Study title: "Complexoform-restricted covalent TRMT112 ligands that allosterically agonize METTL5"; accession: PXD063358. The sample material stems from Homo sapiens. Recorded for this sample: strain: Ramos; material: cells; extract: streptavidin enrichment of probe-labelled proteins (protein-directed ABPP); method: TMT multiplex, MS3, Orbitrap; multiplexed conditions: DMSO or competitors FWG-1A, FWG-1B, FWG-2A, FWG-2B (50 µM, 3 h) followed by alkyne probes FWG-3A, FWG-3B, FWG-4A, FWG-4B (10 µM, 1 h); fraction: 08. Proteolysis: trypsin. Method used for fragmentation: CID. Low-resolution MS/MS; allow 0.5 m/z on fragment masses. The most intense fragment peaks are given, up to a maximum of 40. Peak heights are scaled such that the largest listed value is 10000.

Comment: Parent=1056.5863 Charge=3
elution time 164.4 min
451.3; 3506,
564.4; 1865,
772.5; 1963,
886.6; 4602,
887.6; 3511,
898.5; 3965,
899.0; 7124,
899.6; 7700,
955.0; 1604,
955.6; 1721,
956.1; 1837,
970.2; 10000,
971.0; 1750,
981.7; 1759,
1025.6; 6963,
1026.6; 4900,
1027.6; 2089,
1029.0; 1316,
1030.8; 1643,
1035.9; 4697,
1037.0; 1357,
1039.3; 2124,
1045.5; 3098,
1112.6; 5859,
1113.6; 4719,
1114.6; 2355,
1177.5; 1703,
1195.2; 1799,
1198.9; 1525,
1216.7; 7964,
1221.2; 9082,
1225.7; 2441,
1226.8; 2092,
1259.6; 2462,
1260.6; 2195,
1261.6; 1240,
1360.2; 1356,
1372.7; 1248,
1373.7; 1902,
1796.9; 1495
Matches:
1. (tmtpro)-LQLLNPEIEAEQILM(ox)SPNSYIK(tmtpro)	0.90
Elemental formula: C130[13C]14H237N29[15N]4O43S; Precursor error: -2.3 ppm; Intensity explained: 48%; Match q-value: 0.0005; From protein: Nuclear pore membrane glycoprotein 210 (NUP210, Q8TEM1); Location: 1286-1307; Observed mass: 3166.737 Da; Residues whose order the peaks leave open: L1-L4, P6-I8, E9-I13, M15-S16, P17-N18
Annotation: y1 (451.3) | y2 (564.4) | b4 (772.5) | b5 (886.6) | b13++ (899.0) | b14++ (955.0) | y6 (1025.6) | y6 iso1 (1026.6) | y15++ or b15++ (1029.0) | y7 or b7 (1112.6) | b18++ (1177.5) | y18++ (1198.9) | b19++ (1221.2) | b8 (1225.7) | b8 iso1 (1226.8) | y8 (1259.6) | y8 iso1 (1260.6) | y9 (1372.7) | y13-NH3 (1796.9)